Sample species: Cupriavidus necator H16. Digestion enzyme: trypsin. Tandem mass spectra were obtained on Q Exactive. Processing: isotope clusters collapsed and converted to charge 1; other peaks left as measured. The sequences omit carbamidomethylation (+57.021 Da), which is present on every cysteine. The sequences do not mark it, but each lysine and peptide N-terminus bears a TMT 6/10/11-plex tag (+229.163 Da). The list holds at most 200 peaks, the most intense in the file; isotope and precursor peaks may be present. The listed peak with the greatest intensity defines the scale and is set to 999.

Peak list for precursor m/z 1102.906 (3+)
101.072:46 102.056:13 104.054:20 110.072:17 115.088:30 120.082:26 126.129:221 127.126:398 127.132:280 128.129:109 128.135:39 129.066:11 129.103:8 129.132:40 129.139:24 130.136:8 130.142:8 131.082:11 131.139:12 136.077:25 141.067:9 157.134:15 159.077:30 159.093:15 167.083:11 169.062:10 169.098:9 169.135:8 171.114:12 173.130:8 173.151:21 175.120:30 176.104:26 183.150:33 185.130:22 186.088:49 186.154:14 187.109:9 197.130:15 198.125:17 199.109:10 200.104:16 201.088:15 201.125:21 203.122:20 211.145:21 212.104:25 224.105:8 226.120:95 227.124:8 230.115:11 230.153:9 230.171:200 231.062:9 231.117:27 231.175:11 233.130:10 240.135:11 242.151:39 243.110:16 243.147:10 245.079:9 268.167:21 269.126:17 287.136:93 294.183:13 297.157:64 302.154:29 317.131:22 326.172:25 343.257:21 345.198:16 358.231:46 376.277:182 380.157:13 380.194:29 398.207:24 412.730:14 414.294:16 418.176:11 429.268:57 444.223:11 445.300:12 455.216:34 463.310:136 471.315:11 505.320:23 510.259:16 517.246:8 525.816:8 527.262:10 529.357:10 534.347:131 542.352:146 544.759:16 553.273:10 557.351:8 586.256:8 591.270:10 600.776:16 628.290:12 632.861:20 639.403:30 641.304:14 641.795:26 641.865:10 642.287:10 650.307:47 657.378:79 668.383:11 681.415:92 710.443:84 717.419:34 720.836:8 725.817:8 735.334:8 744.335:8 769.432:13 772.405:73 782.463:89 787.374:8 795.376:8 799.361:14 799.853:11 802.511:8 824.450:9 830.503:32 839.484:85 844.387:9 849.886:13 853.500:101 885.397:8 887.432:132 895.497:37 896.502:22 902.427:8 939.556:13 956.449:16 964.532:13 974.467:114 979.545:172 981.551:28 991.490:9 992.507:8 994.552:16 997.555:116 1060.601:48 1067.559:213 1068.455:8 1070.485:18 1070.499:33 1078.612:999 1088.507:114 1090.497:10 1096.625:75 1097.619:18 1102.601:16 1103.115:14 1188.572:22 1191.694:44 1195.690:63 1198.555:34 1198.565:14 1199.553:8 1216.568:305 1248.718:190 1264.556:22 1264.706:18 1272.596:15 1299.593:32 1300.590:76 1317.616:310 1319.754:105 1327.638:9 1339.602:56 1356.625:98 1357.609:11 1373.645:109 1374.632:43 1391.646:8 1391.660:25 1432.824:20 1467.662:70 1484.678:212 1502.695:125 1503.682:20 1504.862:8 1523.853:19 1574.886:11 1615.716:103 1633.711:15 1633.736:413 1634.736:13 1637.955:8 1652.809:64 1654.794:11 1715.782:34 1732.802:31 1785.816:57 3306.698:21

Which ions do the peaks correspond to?
376.277 y1 +K | 463.310 y2 +S | 534.347 y3 +A | 681.415 y4 +F | 782.463 y5 +T | 853.500 y6 +A | 981.551 y7 +Q | 1078.612 y8 +P | 1191.694 y9 +L | 1248.718 y10 +G | 1319.754 y11 +A | 358.231 b1 +Q | 429.268 b2 +A | 542.352 b3 +I | 657.378 b4 +D | 772.405 b5 +D | 887.432 b6 +D | 974.467 b7 +S | 1088.507 b8 +N | 1216.568 b9 +Q | 1317.616 b10 +T | 1502.695 b12 +GQ | 1633.736 b13 +M | 1732.802 b14 +V | 445.300 y2-18 | 964.532 y7-17 | 1060.601 y8-18 | 956.449 b7-18 | 1070.499 b8-18 | 1198.555 b9-18 | 1299.593 b10-18 | 1300.590 b10-17 | 1356.625 b11-18 | 1357.609 b11-17 | 1484.678 b12-18 | 1615.716 b13-18 | 1715.782 b14-17 | 1785.816 b15-18 | 1188.572 a9 | 3306.698 precursor | 129.066 int. AG | 131.082 int. TG-28 | 141.067 int. TG-18 | 157.134 int. AI-28 | 159.077 int. TG | 171.114 int. VA | 183.150 int. LP-28 | 185.130 int. AI | 186.088 int. GQ | 198.125 int. PQ-28 | 200.104 int. QA | 203.122 int. MV-28 | 211.145 int. LP | 212.104 int. QT-18 | 226.120 int. PQ | 230.115 int. QT | 231.062 int. DD | 231.117 int. MV | 242.151 int. VAA | 243.110 int. NQ | 268.167 int. GLP | 269.126 int. QTG-18 | 287.136 int. QTG | 297.157 int. PQA | 302.154 int. MVA | 317.131 int. GQM | 398.207 int. PQAT | 418.176 int. TGQM | 101.072 Q immonium | 104.054 M immonium | 120.082 F immonium | 230.171 cleaved tag | 126.129 tag reporter | 127.126 tag reporter | 127.132 tag reporter | 128.129 tag reporter | 128.135 tag reporter | 129.132 tag reporter | 129.139 tag reporter | 130.136 tag reporter | 130.142 tag reporter | 131.139 tag reporter | 227.124 int. PQ iso1 | 231.175 cleaved tag iso1 | 1199.553 b9-18 iso1 | 1634.736 b13 iso1

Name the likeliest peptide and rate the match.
{"QAIDDDSNQTGQMVAALAGLPQATFASK": "near certain, 99%"}

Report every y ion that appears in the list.
y1, y2, y3, y4, y5, y6, y7, y8, y9, y10 and y11.

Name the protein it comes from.
Electron transfer flavoprotein subunit beta (fixA, Q0KDG0), residues 118 to 145.